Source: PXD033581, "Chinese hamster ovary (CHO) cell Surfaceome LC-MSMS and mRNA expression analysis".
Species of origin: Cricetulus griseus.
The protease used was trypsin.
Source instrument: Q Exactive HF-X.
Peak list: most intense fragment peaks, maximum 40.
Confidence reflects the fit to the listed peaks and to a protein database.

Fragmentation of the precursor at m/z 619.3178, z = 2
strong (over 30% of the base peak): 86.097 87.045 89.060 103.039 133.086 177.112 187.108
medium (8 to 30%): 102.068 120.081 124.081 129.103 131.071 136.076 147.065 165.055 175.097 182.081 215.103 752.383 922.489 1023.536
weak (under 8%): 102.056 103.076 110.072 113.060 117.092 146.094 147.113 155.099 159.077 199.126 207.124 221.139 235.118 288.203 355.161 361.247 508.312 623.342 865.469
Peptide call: N(deam)VTGLEN(deam)FTLK - 98%
Chemical formula: C55H88N12O20; Error: -2.2 ppm; Cleavages seen: 8 of 10; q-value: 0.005; Measured neutral mass: 1236.621 Da
Fragment assignments:
187.108: a(2)
86.097: immonium L/I
215.103: b(2)
752.383: y(6)
922.489: y(8)
1023.536: y(9)
120.081: immonium F
129.103: y(1)-H2O
865.469: y(7)
623.342: y(5)
508.312: y(4)
102.056: immonium E
147.113: y(1)
361.247: y(3)
355.161: b(4)-H2O